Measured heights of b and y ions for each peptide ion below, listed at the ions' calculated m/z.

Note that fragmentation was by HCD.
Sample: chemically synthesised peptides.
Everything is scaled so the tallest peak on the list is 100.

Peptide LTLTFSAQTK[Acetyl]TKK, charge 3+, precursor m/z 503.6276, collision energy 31
147.113/8 = y1+
215.139/59 = b2+
275.208/5 = y2+
376.255/9 = y3+
388.237/1 = y6++
423.756/6 = y7++
467.272/28 = y8++
540.806/74 = y9++
546.361/9 = y4+
591.330/95 = y10++
647.409/23 = y5+
647.872/100 = y11++
698.396/62 = y12++
775.467/23 = y6+
846.504/35 = y7+
933.536/67 = y8+
1080.605/41 = y9+
1181.652/21 = y10+

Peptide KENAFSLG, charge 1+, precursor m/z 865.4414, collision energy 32
189.123/5 = y2+
258.145/23 = b2+
276.155/3 = y3+
372.188/33 = b3+
423.224/12 = y4+
443.225/54 = b4+
590.293/100 = b5+
608.304/16 = y6+
677.325/60 = b6+
790.409/71 = b7+

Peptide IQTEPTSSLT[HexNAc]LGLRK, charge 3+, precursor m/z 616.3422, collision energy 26
242.150/55 = b2+
343.198/7 = b3+
472.240/8 = b4+
473.319/4 = y4+
586.404/2 = y5+
688.393/33 = y11++
752.914/11 = y12++
803.438/100 = y13++
867.468/8 = y14++

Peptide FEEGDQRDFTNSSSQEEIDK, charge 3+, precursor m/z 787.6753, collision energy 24
147.113/4 = y1+
262.140/11 = y2+
277.118/64 = b2+
375.224/5 = y3+
406.161/11 = b3+
424.703/1 = y7++
463.182/2 = b4+
489.202/2 = b8++
504.266/7 = y4+
511.735/2 = y9++
562.736/4 = b9++
568.757/4 = y10++
578.209/4 = b5+
613.260/7 = b10++
619.281/2 = y11++
633.309/6 = y5+
670.281/7 = b11++
706.268/1 = b6+
713.797/9 = b12++
757.313/2 = b13++
761.368/7 = y6+
828.379/3 = y14++
848.400/19 = y7+
862.369/1 = b7+
892.408/19 = y15++
935.432/20 = y8+
949.922/6 = y16++
977.396/3 = b8+
978.432/38 = y17++
993.901/2 = b17++
1022.464/20 = y9+
1042.954/100 = y18++
1107.475/16 = y19++
1107.957/16 = b19++
1124.464/5 = b9+
1136.507/14 = y10+
1225.512/5 = b10+
1237.554/4 = y11+
1339.555/3 = b11+
1384.623/1 = y12+

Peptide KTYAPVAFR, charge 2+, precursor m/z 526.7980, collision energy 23
175.119/4 = y1+
230.150/22 = b2+
295.176/3 = y5++
322.187/1 = y2+
393.213/6 = b3+
412.227/2 = y7++
462.751/3 = y8++
464.250/26 = b4+
492.293/2 = y4+
589.346/64 = y5+
660.383/26 = y6+
731.409/1 = b7+
823.446/69 = y7+
878.477/2 = b8+
924.494/100 = y8+

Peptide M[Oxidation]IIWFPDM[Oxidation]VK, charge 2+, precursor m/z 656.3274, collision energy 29
147.113/11 = y1+
246.181/2 = y2+
261.127/74 = b2+
374.211/87 = b3+
393.217/6 = y3+
469.726/1 = y7++
508.244/2 = y4+
560.290/12 = b4+
605.296/77 = y5+
707.359/3 = b5+
752.365/60 = y6+
938.444/100 = y7+
1051.528/63 = y8+
1164.612/4 = y9+

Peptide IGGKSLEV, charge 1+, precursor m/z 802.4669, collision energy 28
171.113/1 = b2+
228.134/2 = b3+
247.129/2 = y2+
356.229/45 = b4+
443.261/56 = b5+
556.345/72 = b6+
575.340/10 = y5+
632.361/21 = y6+
685.388/100 = b7+
689.383/16 = y7+

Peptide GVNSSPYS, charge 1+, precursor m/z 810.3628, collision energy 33
157.097/15 = b2+
269.113/26 = y2+
271.140/18 = b3+
358.172/4 = b4+
366.166/100 = y3+
445.204/5 = b5+
453.198/11 = y4+

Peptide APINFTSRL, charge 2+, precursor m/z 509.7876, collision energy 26
132.102/3 = y1+
169.097/35 = b2+
282.181/14 = b3+
375.235/6 = y3+
396.224/19 = b4+
425.743/5 = y7++
444.240/5 = b8++
474.269/90 = y8++
476.283/27 = y4+
543.293/4 = b5+
623.351/50 = y5+
737.394/100 = y6+
850.478/38 = y7+
947.531/4 = y8+